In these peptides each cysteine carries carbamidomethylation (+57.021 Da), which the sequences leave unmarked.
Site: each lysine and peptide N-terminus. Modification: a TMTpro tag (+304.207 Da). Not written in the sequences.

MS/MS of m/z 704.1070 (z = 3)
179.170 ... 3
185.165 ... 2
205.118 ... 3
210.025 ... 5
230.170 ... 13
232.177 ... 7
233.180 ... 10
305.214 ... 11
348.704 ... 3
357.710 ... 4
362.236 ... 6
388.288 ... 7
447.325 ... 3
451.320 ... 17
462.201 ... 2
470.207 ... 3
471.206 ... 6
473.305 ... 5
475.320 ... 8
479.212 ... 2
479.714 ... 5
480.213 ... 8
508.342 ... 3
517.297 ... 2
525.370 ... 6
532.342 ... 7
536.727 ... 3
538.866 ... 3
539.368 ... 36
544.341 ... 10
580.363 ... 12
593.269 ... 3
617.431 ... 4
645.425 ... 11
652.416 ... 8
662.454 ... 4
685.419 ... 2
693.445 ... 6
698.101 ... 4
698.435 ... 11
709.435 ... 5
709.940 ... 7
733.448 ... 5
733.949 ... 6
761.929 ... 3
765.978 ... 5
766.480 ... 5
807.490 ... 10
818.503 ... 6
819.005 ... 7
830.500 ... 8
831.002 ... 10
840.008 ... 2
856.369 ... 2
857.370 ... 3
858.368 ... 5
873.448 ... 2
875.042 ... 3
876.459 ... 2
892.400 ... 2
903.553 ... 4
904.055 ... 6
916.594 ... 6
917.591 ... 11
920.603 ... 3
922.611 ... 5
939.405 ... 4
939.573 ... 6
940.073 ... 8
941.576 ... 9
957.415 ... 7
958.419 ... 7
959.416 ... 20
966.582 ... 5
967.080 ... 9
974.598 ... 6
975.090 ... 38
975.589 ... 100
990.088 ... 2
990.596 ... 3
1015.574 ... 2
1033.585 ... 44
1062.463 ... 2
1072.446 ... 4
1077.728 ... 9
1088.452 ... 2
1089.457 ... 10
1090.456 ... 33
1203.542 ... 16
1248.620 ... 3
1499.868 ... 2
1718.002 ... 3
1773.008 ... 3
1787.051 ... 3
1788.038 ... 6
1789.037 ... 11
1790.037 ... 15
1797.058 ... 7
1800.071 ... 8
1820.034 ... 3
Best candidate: GLGLKPENLEK
Confidence in the match: 99%
Lower-ranked matches: nothing close
Monoisotopic mass: 2109.2979 Da | Intensity explained: 34% | Bond coverage: 9 of 10 | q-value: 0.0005 | From protein: Lysophosphatidylcholine acyltransferase 1 (Lpcat1, Q3TFD2) | Residues the ladder does not order: P6-E7
Marked peaks: 305.214 tag ion; 362.236 b1; 447.325 a2; 451.320 y1; 475.320 b2; 517.297 y6^2; 532.342 b3; 539.368 b5^2; 580.363 y2; 617.431 a4; 645.425 b4; 652.416 b7^2; 693.445 y3; 698.101 prec-H2O^3; 698.435 prec-NH3^3; 709.435 b8^2; 709.940 b8^2 13C; 733.448 y7^2; 733.949 y7^2 13C; 765.978 b9^2; 766.480 b9^2 13C; 807.490 y4; 818.503 y9^2; 819.005 y9^2 13C; 830.500 b10^2; 831.002 b10^2 13C; 875.042 y10^2; 1015.574 y6-H2O; 1033.585 y6; 1077.728 b5

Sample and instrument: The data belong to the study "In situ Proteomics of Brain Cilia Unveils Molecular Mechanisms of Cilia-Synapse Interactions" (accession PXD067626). The sample under study is from Mus musculus. Experimental condition: extract: streptavidin-enriched biotinylated proteins; fraction: fraction 8. Proteins were digested with trypsin. Fragmentation | HCD.